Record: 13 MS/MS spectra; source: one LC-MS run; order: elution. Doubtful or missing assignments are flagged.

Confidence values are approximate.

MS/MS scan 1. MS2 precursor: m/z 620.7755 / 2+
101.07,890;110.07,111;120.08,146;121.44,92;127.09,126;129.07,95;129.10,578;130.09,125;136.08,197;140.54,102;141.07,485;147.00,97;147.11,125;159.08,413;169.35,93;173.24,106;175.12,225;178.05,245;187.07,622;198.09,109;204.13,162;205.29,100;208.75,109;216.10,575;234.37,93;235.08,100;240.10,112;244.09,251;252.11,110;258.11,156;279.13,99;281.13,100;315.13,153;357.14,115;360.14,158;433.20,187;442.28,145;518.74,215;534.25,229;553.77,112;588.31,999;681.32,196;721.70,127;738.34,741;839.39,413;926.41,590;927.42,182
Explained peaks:
147.11  y1 +K
433.20  y3 +ND[Carbamidomethyl]
534.25  y4 +T
681.32  y5 +F
738.34  y6 +G
839.39  y7 +T
187.07  b2 +GE
315.13  b3 +Q
129.10  y1-H2O
130.09  y1-NH3
518.74  y9-H2O 2+
159.08  a2
101.07  immonium Q
120.08  immonium F
Proposed peptides:
#1 GEQSTGFTND[Carbamidomethyl]K: 0.75

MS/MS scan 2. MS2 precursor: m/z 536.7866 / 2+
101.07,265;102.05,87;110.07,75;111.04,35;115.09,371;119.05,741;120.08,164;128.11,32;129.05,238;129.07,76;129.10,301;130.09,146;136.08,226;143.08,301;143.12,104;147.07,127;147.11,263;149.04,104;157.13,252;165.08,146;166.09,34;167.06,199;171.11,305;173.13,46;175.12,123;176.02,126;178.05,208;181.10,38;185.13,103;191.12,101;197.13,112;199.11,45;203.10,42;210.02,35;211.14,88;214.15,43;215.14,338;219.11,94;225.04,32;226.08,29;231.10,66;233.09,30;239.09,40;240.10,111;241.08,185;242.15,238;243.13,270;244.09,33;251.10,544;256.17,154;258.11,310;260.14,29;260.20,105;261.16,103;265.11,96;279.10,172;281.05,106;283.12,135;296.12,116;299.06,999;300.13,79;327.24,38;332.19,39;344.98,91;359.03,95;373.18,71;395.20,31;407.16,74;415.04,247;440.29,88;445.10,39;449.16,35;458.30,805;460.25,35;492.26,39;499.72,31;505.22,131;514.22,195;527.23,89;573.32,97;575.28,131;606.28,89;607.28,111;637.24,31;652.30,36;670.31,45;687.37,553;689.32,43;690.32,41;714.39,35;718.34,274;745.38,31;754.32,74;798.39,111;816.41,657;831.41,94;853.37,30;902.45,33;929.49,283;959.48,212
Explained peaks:
147.11  y1 +K
260.20  y2 +I
458.30  y4 +PT
573.32  y5 +D
687.37  y6 +N
816.41  y7 +E
929.49  y8 +L
143.08  b2 +AA
256.17  b3 +L
129.10  y1-H2O
130.09  y1-NH3
440.29  y4-H2O
798.39  y7-H2O
492.26  y9-NH3 2+
115.09  a2
102.05  immonium E
Proposed peptides:
#1 AALENDPTIK picked at isotope +1: 0.90

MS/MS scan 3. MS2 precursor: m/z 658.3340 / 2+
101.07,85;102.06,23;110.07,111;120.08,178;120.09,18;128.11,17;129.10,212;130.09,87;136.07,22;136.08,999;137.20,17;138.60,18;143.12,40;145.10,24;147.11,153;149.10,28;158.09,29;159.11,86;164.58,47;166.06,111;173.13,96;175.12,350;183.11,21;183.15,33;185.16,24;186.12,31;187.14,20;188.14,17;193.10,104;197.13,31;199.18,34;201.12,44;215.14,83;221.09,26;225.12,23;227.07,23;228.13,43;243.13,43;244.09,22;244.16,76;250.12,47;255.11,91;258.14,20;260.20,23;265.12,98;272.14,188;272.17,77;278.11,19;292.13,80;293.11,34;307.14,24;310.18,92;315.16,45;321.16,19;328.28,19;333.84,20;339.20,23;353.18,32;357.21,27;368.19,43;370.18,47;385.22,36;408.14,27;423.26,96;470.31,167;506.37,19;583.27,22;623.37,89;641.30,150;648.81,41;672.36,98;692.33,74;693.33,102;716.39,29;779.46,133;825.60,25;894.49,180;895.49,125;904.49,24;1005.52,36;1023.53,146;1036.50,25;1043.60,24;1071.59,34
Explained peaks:
147.11  y1 +K
310.18  y2 +Y
423.26  y3 +L
623.37  y5 +TV
779.46  y7 +GV
894.49  y8 +D
1023.53  y9 +E
292.13  b3 +AGY
129.10  y1-H2O
130.09  y1-NH3
1005.52  y9-H2O
101.07  a2
258.14  int. GVT
357.21  int. GVTV
408.14  int. YED
102.06  immonium E
136.08  immonium Y
Proposed peptides:
#1 AGYEDGVTVLYK picked at isotope +1: 0.99

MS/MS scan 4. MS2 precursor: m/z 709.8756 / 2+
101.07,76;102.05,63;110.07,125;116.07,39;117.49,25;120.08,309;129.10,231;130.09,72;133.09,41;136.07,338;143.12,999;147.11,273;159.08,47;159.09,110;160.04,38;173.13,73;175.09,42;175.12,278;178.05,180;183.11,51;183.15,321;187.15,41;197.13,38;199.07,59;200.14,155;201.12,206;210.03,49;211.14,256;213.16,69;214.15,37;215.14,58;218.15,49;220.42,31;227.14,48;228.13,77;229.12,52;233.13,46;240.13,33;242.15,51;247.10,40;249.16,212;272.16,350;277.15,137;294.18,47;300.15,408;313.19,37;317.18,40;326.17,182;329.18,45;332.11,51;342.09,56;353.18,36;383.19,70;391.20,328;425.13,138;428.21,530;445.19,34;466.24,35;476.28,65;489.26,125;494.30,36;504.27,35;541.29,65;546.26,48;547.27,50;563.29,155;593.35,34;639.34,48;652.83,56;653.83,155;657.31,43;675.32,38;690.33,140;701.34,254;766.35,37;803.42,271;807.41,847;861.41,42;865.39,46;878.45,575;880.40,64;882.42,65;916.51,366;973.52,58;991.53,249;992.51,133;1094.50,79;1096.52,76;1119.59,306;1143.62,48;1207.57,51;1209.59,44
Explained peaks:
175.12  y1 +R
466.24  y3 +YQ
563.29  y4 +P
807.41  y6 +PF
878.45  y7 +A
991.53  y8 +I
1119.59  y9 +Q
300.15  b2 +[Carbamidomethyl]-LE
428.21  b3 +Q
541.29  b4 +I
546.26  y4-NH3
861.41  y7-NH3
143.12  a1
272.16  a2
214.15  int. QI-CO
242.15  int. QI
313.19  int. QIA
101.07  immonium Q
102.05  immonium E
120.08  immonium F
136.07  immonium Y
Proposed peptides:
#1 [Carbamidomethyl]-LEQIAPFPYQR: 0.40
#2 LE[Carbamidomethyl]QIAPFPYQR: 0.30
Localization is not certain.

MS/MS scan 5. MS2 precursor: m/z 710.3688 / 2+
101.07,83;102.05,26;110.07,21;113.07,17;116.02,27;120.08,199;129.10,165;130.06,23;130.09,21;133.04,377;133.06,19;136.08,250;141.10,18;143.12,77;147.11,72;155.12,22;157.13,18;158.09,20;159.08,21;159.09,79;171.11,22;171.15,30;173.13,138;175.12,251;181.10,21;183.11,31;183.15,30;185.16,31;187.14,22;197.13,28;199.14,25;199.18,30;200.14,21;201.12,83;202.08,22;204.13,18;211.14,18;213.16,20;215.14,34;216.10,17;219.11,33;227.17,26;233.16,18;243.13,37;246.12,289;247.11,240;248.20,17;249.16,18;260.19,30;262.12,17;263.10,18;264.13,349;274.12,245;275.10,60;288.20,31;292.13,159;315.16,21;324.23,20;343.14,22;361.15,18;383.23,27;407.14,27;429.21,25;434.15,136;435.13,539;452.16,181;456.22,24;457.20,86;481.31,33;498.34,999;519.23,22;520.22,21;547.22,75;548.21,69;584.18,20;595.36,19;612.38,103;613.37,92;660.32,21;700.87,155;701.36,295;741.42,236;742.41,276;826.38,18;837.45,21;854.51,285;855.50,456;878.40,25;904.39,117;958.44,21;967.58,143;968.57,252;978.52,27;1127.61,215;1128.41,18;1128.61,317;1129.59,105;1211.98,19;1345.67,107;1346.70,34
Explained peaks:
175.12  y1 +R
288.20  y2 +I
498.34  y4 +PI
613.37  y5 +N[Deamidated]
742.41  y6 +E
855.50  y7 +I
968.57  y8 +I
1128.61  y9 +C[Carbamidomethyl]
292.13  b2 +QY
452.16  b3 +C[Carbamidomethyl]
158.09  y1-NH3
481.31  y4-NH3
274.12  b2-H2O
275.10  b2-NH3
434.15  b3-H2O
435.13  b3-NH3
547.22  b4-H2O
548.21  b4-NH3
660.32  b5-H2O
904.39  b7-H2O
101.07  a1
264.13  a2
701.36  precursor-H2O 2+
183.15  int. PI-CO
199.18  int. II-CO
211.14  int. PI
215.14  int. IE-CO
227.17  int. II
243.13  int. IE
324.23  int. PII
102.05  immonium E
133.04  immonium C(cam)
136.08  immonium Y
Proposed peptides:
#1 QYC[Carbamidomethyl]IIEN[Deamidated]PIIR: 0.95

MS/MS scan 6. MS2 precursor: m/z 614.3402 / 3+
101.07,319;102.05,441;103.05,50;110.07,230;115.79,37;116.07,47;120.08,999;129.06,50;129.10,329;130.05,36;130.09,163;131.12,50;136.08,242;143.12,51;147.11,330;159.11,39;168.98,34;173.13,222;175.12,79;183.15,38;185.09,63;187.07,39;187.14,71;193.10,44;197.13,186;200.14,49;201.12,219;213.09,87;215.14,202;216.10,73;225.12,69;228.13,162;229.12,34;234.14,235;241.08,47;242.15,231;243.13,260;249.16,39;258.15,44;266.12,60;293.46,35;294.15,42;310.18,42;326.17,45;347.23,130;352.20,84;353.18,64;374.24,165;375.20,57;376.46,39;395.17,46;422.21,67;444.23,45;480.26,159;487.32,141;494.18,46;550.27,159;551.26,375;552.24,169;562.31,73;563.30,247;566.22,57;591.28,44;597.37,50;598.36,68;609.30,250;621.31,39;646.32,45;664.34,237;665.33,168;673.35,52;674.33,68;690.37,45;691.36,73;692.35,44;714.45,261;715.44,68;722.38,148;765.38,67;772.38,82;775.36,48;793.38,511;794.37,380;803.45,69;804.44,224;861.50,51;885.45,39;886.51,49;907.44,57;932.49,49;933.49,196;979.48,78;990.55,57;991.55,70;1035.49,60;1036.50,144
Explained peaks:
147.11  y1 +K
374.24  y3 +NL
487.32  y4 +I
714.45  y6 +VQ
990.55  y8 +EF
215.14  b2 +TI
352.20  b3 +H
480.26  b4 +Q
609.30  b5 +E
722.38  b6 +L
979.48  b8 +QE
129.10  y1-H2O
130.09  y1-NH3
598.36  y5-NH3
804.44  y13-H2O 2+
197.13  b2-H2O
353.18  b6-NH3 2+
187.14  a2
375.20  int. FVQ
395.17  int. HQE
101.07  immonium Q
102.05  immonium E
110.07  immonium H
120.08  immonium F
991.55  y8 iso1
Proposed peptides:
#1 TIHQELQEFVQINLK picked at isotope +1: 0.99

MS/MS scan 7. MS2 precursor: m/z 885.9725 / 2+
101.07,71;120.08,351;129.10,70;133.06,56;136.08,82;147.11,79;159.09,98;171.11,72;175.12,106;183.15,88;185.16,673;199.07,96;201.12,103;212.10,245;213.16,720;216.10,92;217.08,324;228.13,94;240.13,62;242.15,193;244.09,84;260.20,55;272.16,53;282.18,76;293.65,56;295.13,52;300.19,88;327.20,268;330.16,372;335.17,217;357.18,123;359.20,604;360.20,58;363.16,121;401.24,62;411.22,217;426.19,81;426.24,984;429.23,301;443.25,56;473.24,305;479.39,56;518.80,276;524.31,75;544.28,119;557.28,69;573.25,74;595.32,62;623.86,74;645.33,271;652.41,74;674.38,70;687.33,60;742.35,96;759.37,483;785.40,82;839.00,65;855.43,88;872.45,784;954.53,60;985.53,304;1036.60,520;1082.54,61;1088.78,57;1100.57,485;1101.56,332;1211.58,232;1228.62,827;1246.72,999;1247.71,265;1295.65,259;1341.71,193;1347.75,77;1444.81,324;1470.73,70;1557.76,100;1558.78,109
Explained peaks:
175.12  y1 +R
359.20  y3 +PS
473.24  y4 +N
544.28  y5 +A
645.33  y6 +T
759.37  y7 +N
872.45  y8 +L
985.53  y9 +I
1100.57  y10 +D
1228.62  y11 +Q
1341.71  y12 +I
1470.73  y13 +E
1557.76  y14 +S
213.16  b2 +VL
300.19  b3 +S
429.23  b4 +E
785.40  b7 +IQD
742.35  y7-NH3
855.43  y8-NH3
1211.58  y11-NH3
282.18  b3-H2O
411.22  b4-H2O
524.31  b5-H2O
185.16  a2
401.24  a4
199.07  int. SE-H2O
201.12  int. LS
212.10  int. NP
216.10  int. NT
217.08  int. SE
228.13  int. LN
242.15  int. IQ
244.09  int. QD
330.16  int. LSE
357.18  int. IQD
443.25  int. LSEI
101.07  immonium Q
Proposed peptides:
#1 VLSEIQDILNTANPSR picked at isotope +1: 0.99

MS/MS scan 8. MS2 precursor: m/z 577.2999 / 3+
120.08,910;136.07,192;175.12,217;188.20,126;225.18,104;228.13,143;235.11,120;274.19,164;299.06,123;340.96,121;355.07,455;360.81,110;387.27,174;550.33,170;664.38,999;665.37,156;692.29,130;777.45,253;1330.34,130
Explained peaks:
175.12  y1 +R
274.19  y2 +V
387.27  y3 +L
550.33  y4 +Y
664.38  y5 +N
777.45  y6 +I
228.13  int. IN
235.11  int. SF
120.08  immonium F
136.07  immonium Y
Proposed peptides:
#1 ETISASESFINYLVR picked at isotope +1: 0.90

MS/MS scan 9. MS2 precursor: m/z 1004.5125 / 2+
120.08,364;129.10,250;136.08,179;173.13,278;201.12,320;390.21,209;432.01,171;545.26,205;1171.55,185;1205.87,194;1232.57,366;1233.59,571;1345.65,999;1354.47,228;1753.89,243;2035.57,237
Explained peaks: none made
Proposed peptides: unassigned

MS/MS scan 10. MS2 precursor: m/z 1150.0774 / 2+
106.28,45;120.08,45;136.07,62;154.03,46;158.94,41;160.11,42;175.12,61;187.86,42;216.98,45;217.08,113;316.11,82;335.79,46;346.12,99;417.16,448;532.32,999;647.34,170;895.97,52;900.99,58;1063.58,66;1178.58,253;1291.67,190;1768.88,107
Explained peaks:
175.12  y1 +R
532.32  y4 +PIF
647.34  y5 +D
1063.58  y9
1178.58  y10 +D
1291.67  y11 +L
1768.88  y15
217.08  b2 +TD
346.12  b3 +E
417.16  b4 +A
316.11  int. DEA
120.08  immonium F
136.07  immonium Y
Proposed peptides:
#1 TDEAISYNLLDTTTIDPIFR picked at isotope +1: 0.90

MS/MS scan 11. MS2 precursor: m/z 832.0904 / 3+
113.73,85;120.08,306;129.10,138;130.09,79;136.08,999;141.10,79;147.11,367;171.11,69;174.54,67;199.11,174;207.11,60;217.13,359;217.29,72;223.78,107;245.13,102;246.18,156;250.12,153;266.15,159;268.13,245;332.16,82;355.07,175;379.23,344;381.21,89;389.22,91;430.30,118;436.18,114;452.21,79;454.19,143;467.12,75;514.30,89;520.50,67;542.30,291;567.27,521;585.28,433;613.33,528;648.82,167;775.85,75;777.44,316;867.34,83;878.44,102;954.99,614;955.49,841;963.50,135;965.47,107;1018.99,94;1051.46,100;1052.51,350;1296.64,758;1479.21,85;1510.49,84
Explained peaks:
147.11  y1 +K
246.18  y2 +V
430.30  y4 +AI
1052.51  y10
1296.64  y12 +PF
648.82  y12 2+
954.99  y18 2+
585.28  b6
963.50  b10
129.10  y1-H2O
130.09  y1-NH3
454.19  b5-H2O
567.27  b6-H2O
171.11  int. PT-CO
199.11  int. PT
217.13  int. PF-CO
245.13  int. PF
266.15  int. PPA
332.16  int. YAP
379.23  int. IPPA
542.30  int. PPALY
613.33  int. PPALYA
120.08  immonium F
136.08  immonium Y
955.49  y18 2+ iso1
Proposed peptides:
#1 ADPTSIPPALYAPFSSGEFDAIVK picked at isotope +1: 0.90

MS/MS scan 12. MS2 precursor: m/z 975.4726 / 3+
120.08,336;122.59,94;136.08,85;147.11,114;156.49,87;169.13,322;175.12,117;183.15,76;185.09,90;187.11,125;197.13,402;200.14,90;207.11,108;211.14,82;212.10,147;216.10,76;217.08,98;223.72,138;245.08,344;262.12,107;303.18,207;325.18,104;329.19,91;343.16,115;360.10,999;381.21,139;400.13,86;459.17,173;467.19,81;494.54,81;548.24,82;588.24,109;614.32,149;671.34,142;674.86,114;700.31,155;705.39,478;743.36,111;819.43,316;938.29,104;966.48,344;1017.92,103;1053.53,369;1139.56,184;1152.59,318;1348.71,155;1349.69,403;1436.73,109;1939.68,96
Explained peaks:
147.11  y1 +K
381.21  y3 +FS
705.39  y6 +PNL
819.43  y7 +N
966.48  y8 +F
1053.53  y9 +S
1152.59  y10 +V
1348.71  y12 +PV
674.86  y12 2+
245.08  b2 +DE
360.10  b3 +D
459.17  b4 +V
700.31  b6 +QL
217.08  a2
169.13  int. PV-CO
185.09  int. SP
187.11  int. VS
197.13  int. PV
212.10  int. NP
216.10  int. QS
262.12  int. FN
325.18  int. PNL
343.16  int. DVQ
120.08  immonium F
Proposed peptides:
#1 DEDVQLTEEDLAQSPVVSFNPNLFSK picked at isotope +3: 0.75
#2 DEDVQLTEEDLAQ[Deamidated]SPVVSFNPNLFSK picked at isotope +2: 0.15
A deamidated peptide is hard to tell from a heavier isotope of the unmodified one.

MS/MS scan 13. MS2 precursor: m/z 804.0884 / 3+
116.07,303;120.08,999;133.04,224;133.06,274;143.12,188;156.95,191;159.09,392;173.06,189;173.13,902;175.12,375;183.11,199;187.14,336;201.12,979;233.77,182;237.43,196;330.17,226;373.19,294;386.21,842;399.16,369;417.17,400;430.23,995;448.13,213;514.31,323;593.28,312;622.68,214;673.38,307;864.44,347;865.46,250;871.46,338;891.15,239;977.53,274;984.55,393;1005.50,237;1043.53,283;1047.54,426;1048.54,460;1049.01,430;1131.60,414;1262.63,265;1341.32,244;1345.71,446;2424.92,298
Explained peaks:
175.12  y1 +R
386.21  y3 +PN
514.31  y4 +K
871.46  y7 +DEI
984.55  y8 +L
1131.60  y9 +F
673.38  y11 2+ +TL
1048.54  y17 2+
201.12  b2 +VT
183.11  b2-H2O
173.13  a2
120.08  immonium F
133.04  immonium C(cam)
Proposed peptides:
#1 VTISNC[Carbamidomethyl]EFLTLFLDEIKPNR picked at isotope +1: 0.85
#2 VTISN[Deamidated]C[Carbamidomethyl]EFLTLFLDEIKPNR: 0.05
A deamidated peptide is hard to tell from a heavier isotope of the unmodified one.

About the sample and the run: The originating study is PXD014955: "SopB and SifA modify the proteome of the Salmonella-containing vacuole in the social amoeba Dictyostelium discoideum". The study covers Dictyostelium discoideum and Salmonella enterica subsp. enterica serovar Typhimurium str. 14028S. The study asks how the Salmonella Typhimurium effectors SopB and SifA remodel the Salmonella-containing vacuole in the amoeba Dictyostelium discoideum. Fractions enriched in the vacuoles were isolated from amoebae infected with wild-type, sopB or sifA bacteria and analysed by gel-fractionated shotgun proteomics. Conditions of this sample: fraction: gel slice 3. Proteins were subjected to digestion with trypsin. Recorded with HCD fragmentation (instrument: Q Exactive).